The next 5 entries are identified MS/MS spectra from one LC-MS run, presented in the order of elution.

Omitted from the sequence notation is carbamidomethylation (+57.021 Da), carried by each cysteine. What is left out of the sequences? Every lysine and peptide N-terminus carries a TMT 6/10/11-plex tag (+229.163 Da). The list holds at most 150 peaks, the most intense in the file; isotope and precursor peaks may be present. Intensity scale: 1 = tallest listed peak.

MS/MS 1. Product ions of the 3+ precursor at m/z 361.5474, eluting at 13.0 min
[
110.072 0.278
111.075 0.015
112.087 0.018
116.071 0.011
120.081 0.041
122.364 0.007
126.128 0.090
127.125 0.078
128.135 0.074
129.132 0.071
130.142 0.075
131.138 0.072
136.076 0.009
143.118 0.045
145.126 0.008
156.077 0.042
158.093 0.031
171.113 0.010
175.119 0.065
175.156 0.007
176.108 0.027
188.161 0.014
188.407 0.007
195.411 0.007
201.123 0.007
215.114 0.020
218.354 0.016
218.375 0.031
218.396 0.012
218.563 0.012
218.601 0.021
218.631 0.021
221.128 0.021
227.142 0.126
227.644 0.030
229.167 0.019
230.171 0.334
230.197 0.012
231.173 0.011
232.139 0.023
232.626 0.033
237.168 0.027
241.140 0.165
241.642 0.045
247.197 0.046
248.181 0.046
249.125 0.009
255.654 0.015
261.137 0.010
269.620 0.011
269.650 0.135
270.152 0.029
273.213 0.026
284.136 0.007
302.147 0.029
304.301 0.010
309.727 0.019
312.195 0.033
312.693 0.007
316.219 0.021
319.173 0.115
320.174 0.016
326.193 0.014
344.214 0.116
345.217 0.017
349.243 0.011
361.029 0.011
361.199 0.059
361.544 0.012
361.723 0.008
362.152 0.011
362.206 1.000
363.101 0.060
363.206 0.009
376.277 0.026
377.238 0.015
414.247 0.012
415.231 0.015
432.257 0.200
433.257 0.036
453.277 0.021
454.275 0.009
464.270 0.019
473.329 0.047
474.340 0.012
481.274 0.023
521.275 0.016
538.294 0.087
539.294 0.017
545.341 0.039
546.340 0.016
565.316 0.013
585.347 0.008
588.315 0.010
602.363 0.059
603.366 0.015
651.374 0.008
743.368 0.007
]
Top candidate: NHGILSGR
Assignment confidence: confident
Marked peaks: 230.17 is cleaved tag | 110.07 is immonium H | 432.26 is y4 | 241.14 is b2²⁺ | 269.65 is b3²⁺ | 344.21 is b1 | 319.17 is y3 | 126.13 is reporter ion | 538.29 is b3 | 127.13 is reporter ion | 130.14 is reporter ion | 128.14 is reporter ion | 131.14 is reporter ion | 129.13 is reporter ion | 175.12 is y1 | 602.36 is y6 | 241.64 is b2²⁺ iso1 | 143.12 is internal GI-CO | 545.34 is y5 | 433.26 is y4 iso1 | 232.63 is b2-NH3²⁺ | 158.09 is y1-NH3 | 302.15 is y3-NH3 | 270.15 is b3²⁺ iso1 | 481.27 is b2 | 232.14 is y2 | 453.28 is a2 | 316.22 is a1 | 215.11 is y2-NH3 | 112.09 is immonium R-NH3 | 345.22 is b1 iso1 | 539.29 is b3 iso1 | 320.17 is y3 iso1 | 546.34 is y5 iso1 | 603.37 is y6 iso1 | 415.23 is y4-NH3 | 111.08 is immonium H iso1 | 326.19 is b4²⁺ | 414.25 is y4-H2O | 231.17 is cleaved tag iso1 | 261.14 is b3-NH3²⁺ | 171.11 is internal GI | 651.37 is b4 | 201.12 is internal LS

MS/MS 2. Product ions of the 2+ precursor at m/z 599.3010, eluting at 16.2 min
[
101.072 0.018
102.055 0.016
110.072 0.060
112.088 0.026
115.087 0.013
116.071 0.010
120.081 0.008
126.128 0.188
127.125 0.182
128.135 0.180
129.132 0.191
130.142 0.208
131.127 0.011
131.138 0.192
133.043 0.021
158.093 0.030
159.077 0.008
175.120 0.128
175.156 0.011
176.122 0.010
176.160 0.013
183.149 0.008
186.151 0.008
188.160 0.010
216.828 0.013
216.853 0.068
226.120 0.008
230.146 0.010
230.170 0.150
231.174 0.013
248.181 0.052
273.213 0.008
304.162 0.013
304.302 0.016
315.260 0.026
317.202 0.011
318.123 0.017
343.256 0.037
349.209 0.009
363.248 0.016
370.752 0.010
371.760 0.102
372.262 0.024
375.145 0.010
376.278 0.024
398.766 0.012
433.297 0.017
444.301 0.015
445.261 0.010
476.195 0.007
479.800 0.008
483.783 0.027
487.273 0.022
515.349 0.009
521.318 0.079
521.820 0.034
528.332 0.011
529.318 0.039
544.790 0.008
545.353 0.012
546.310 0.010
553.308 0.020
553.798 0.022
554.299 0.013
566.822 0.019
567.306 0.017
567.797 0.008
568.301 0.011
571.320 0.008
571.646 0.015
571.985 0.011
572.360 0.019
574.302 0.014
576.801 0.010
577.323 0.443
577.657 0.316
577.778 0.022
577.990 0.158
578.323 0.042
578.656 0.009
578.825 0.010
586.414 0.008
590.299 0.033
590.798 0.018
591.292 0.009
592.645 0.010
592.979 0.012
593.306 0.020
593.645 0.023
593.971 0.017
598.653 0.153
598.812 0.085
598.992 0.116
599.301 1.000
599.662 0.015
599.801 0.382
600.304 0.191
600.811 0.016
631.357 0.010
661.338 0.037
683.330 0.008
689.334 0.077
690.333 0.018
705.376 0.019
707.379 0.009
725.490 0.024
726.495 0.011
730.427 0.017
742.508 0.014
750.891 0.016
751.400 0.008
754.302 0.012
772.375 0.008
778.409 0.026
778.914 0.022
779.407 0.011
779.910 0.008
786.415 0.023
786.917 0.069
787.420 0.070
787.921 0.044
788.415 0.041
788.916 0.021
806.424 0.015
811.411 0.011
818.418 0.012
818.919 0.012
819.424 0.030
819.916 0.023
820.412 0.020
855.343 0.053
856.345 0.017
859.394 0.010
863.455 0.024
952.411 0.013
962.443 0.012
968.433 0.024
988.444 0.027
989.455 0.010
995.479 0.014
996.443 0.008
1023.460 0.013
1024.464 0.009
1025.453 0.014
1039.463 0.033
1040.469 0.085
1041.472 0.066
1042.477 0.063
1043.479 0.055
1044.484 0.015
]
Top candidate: LTTCTGCR
Assignment confidence: fairly confident
Marked peaks: 599.30 is precursor²⁺ | 599.80 is precursor²⁺ iso1 | 130.14 is reporter ion | 131.14 is reporter ion | 600.30 is precursor²⁺ iso2 | 129.13 is reporter ion | 126.13 is reporter ion | 127.13 is reporter ion | 128.14 is reporter ion | 230.17 is cleaved tag | 175.12 is y1 | 855.34 is y7 | 343.26 is b1 | 590.30 is precursor-H2O²⁺ | 158.09 is y1-NH3 | 315.26 is a1 | 112.09 is immonium R-NH3 | 863.46 is b6 | 133.04 is immonium C(cam) | 705.38 is b4 | 590.80 is precursor-H2O²⁺ iso1 | 318.12 is y2-NH3 | 856.35 is y7 iso1 | 600.81 is precursor²⁺ iso3 | 806.42 is b5 | 444.30 is b2 | 1023.46 is b7 | 231.17 is cleaved tag iso1 | 754.30 is y6 | 545.35 is b3 | 176.12 is y1 iso1 | 375.15 is y3-NH3 | 1024.46 is b7 iso1 | 476.20 is y4-NH3

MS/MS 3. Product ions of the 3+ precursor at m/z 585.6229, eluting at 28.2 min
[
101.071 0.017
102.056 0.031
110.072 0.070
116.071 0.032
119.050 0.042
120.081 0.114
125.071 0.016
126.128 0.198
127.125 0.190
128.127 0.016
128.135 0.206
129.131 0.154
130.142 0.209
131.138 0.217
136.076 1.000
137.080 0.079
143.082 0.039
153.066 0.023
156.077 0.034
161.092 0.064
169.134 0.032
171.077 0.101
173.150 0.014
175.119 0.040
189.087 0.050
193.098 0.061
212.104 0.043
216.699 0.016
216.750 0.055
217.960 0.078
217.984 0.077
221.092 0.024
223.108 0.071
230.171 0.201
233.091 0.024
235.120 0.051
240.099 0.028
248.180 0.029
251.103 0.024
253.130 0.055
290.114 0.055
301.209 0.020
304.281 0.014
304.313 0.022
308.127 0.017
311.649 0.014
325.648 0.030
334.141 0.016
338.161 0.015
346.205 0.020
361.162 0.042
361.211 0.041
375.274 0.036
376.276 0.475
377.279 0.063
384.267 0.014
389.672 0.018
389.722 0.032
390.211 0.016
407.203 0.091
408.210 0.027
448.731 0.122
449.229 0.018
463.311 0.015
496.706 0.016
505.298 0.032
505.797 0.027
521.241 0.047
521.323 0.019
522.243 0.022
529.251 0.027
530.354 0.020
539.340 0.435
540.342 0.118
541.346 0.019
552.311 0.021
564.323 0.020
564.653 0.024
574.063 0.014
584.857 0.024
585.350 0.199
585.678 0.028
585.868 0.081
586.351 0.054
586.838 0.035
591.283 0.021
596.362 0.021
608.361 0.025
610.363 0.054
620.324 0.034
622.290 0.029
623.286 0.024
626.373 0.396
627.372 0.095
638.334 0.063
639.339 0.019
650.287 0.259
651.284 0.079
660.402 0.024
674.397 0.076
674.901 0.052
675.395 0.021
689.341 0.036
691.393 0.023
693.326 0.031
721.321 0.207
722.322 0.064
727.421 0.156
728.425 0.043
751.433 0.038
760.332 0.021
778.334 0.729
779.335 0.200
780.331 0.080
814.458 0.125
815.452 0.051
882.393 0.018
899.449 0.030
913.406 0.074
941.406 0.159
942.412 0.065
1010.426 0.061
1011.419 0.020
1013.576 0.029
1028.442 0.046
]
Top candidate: MCEAGYSTSYK
Assignment confidence: confident
Marked peaks: 136.08 is immonium Y | 778.33 is b5 | 376.28 is y1 | 539.34 is y2 | 626.37 is y3 | 650.29 is b3 | 131.14 is reporter ion | 130.14 is reporter ion | 721.32 is b4 | 128.14 is reporter ion | 230.17 is cleaved tag | 779.34 is b5 iso1 | 126.13 is reporter ion | 127.13 is reporter ion | 941.41 is b6 | 727.42 is y4 | 129.13 is reporter ion | 814.46 is y5 | 540.34 is y2 iso1 | 171.08 is internal ST-H2O | 627.37 is y3 iso1 | 780.33 is b5 iso2 | 137.08 is immonium Y iso1 | 913.41 is a6 | 223.11 is internal YS-CO | 942.41 is b6 iso1 | 161.09 is internal ST-CO | 722.32 is b4 iso1 | 377.28 is y1 iso1 | 193.10 is internal GY-CO | 1010.43 is b7-H2O | 290.11 is internal GYS-H2O | 189.09 is internal ST | 521.24 is b2 | 1028.44 is b7 | 728.43 is y4 iso1 | 361.21 is b1 | 102.06 is immonium E | 693.33 is a4 | 622.29 is a3 | 608.36 is y3-H2O | 251.10 is internal YS | 221.09 is internal GY | 233.09 is internal YS-H2O | 522.24 is b2 iso1 | 760.33 is b5-H2O | 541.35 is y2 iso2 | 308.13 is internal GYS | 128.13 is reporter ion

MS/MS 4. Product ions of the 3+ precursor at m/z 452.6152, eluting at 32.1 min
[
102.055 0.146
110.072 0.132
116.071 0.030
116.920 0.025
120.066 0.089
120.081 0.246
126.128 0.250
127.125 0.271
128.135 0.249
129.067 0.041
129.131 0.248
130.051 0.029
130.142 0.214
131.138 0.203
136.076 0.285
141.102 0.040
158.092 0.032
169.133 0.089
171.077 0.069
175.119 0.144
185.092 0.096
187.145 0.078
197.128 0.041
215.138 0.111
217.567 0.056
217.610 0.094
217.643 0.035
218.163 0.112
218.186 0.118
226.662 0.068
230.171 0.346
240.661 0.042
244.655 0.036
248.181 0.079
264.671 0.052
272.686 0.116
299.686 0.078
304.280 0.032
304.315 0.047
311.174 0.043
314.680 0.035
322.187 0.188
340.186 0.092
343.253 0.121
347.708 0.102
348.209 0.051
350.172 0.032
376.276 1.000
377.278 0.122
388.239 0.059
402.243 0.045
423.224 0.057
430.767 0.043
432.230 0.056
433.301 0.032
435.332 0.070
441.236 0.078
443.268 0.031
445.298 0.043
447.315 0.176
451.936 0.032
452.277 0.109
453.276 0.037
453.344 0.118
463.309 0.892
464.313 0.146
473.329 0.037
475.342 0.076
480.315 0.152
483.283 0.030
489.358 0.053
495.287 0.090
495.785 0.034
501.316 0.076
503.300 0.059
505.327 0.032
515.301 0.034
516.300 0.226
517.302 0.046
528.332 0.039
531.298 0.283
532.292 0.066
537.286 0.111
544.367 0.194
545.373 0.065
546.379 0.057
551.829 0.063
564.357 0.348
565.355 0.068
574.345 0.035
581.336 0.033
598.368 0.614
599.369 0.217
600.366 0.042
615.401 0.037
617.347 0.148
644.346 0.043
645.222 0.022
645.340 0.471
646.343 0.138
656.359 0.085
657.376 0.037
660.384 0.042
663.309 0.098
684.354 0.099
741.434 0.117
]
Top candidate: DSVPLAPAK
Assignment confidence: confident
Marked peaks: 376.28 is y1 | 230.17 is cleaved tag | 531.30 is b3 | 127.13 is reporter ion | 126.13 is reporter ion | 128.14 is reporter ion | 129.13 is reporter ion | 130.14 is reporter ion | 131.14 is reporter ion | 544.37 is y3 | 447.32 is y2 | 377.28 is y1 iso1 | 741.43 is b5 | 272.69 is y3²⁺ | 545.37 is y3 iso1 | 503.30 is a3 | 432.23 is b2 | 615.40 is y4

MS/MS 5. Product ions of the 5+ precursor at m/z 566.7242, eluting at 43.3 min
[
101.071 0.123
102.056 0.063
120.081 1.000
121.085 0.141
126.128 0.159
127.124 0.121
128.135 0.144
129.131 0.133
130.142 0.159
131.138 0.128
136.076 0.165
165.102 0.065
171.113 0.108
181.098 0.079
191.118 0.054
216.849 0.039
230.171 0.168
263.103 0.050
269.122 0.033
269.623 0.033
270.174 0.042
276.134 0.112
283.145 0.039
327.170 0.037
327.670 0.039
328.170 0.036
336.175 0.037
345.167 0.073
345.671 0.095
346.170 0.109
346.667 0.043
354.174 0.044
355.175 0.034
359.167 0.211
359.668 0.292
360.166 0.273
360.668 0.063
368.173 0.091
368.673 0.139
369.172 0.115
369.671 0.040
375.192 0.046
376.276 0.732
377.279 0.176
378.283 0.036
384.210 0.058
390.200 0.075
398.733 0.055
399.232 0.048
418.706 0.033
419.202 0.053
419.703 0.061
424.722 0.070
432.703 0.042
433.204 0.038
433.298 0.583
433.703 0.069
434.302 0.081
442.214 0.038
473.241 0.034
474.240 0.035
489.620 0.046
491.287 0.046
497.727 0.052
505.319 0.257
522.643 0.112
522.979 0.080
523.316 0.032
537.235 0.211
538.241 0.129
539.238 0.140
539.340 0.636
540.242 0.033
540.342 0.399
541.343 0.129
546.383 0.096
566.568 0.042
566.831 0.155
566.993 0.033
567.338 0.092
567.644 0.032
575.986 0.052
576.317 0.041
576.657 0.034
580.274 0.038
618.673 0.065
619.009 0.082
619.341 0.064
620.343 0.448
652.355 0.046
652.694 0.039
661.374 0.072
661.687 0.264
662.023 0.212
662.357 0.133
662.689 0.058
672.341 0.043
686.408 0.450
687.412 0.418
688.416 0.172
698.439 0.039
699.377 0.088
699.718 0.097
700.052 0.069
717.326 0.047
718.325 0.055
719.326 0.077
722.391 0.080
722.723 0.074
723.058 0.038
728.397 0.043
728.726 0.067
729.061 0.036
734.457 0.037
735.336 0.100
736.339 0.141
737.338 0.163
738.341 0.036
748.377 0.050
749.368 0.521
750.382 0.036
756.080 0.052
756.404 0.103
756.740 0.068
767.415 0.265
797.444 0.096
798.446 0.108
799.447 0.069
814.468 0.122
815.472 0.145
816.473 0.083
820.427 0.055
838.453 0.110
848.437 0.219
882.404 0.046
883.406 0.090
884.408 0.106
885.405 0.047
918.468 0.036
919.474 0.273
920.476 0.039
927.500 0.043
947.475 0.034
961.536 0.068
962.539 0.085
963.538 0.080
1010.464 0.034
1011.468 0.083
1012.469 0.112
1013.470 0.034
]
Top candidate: DYEKDKVCQELSTLGK
Assignment confidence: confident
Marked peaks: 376.28 is y1 | 433.30 is y2 | 661.69 is b10³⁺ | 662.02 is b10³⁺ iso1 | 377.28 is y1 iso1 | 230.17 is cleaved tag | 136.08 is immonium Y | 126.13 is reporter ion | 130.14 is reporter ion | 128.14 is reporter ion | 662.36 is b10³⁺ iso2 | 129.13 is reporter ion | 131.14 is reporter ion | 101.07 is immonium Q | 127.12 is reporter ion | 522.64 is b7³⁺ | 546.38 is y3 | 699.38 is b11³⁺ | 619.01 is b9³⁺ iso1 | 434.30 is y2 iso1 | 522.98 is b7³⁺ iso1 | 728.73 is b12³⁺ iso1 | 618.67 is b9³⁺ | 619.34 is b9³⁺ iso2 | 102.06 is immonium E | 662.69 is b10³⁺ iso3 | 575.99 is b8³⁺ | 489.62 is b6³⁺ | 728.40 is b12³⁺ | 927.50 is b9²⁺ | 576.32 is b8³⁺ iso1 | 734.46 is y5 | 378.28 is y1 iso2 | 729.06 is b12³⁺ iso2 | 576.66 is b8³⁺ iso2 | 523.32 is b7³⁺ iso2
Further peaks fit a co-eluting peptide: CM[Oxidation]PTFQFYK, 3+, precursor 565.96. Ions: 537.24 is b2 | 539.34 is y2 | 686.41 is y3 | 735.34 is b4 | 814.47 is y4 | 882.40 is b5 | 961.54 is y5 | 1010.46 is b6

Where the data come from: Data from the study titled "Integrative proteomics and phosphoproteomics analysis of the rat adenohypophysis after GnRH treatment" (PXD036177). Species sampled: Rattus norvegicus. Sample conditions: material: adenohypophysis; multiplexed conditions: negative control and GnRH (gonadorelin) treated. The protease here was trypsin. Run on Q Exactive HF, fragmented with HCD.